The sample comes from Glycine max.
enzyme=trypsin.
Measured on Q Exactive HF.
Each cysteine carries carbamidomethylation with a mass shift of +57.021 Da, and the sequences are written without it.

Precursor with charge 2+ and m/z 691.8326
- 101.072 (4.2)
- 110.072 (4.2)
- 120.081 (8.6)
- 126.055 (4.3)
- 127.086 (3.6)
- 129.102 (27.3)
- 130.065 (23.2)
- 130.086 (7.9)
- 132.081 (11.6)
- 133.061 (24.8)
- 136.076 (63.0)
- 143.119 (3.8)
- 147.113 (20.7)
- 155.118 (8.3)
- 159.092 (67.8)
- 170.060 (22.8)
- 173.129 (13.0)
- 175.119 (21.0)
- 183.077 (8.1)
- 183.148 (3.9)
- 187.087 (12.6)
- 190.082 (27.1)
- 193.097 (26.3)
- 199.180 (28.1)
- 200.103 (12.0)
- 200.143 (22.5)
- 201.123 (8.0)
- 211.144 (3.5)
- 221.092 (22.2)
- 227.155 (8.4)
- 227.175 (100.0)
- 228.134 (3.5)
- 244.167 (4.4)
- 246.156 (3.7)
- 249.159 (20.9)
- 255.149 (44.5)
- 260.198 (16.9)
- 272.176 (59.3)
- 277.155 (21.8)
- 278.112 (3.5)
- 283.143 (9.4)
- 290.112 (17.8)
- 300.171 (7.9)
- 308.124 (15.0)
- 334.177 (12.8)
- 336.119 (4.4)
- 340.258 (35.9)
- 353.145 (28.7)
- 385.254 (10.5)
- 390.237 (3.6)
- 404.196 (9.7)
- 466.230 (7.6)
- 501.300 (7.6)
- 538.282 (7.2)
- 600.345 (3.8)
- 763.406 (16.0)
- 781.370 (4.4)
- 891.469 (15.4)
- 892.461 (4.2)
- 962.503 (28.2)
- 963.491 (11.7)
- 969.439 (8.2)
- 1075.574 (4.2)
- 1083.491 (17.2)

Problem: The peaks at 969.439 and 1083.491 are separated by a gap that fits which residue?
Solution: The gap comes to 114.052. The residue that fits is asparagine (N), residue mass 114.043.

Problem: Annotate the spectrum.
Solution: y(1)-H2O = 129.102; y(1)-NH3 = 130.086; immonium Y = 136.076; y(1) = 147.113; immonium W = 159.092; y(2) = 260.198; a(2) = 272.176; b(2) = 300.171; y(4) = 538.282; y(6) = 781.370; y(8) = 969.439; y(9) = 1083.491

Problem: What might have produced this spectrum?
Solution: WLNSTENYDIK, almost certain, 99%

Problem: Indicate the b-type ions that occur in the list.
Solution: b2.

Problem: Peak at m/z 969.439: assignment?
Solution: Ion y(8) is the peak at m/z 969.439: the last 8 residues (STENYDIK), charge 1+.

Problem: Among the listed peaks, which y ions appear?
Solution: y1, y2, y4, y6, y8 and y9.

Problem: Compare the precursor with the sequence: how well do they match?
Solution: Taking 691.8330 as the calculated m/z, the error equals -0.5 ppm.